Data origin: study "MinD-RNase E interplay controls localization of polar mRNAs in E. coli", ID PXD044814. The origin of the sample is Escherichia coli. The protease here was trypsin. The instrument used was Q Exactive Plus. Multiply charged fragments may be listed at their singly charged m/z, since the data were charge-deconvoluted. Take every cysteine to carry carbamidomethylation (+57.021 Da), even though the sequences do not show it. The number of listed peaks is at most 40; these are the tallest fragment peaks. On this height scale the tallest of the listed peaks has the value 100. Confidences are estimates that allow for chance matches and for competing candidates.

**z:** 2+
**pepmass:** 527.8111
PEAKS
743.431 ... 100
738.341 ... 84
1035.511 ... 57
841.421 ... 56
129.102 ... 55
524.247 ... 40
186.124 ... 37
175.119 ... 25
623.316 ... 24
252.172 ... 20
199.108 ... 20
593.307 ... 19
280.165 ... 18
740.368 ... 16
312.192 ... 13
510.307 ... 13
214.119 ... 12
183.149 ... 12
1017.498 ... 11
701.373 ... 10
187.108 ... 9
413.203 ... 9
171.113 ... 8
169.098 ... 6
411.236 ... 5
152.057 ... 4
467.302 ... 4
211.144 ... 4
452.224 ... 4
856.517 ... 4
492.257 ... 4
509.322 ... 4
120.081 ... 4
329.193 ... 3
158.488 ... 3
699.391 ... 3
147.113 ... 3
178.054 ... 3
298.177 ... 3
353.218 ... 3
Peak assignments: y1 = 147.113, y7 = 743.431, y8 = 856.517, b2 = 199.108, b3 = 312.192, y1-H2O = 129.102, a2 = 171.113
Rank 1: TPIPLGVTEK
Posterior probability: 90%
PTMs: none
Elemental formula: C48H83N11O15
Matched intensity: 28%
Bonds covered: 3 of 9
Precursor neutral mass: 1053.608 Da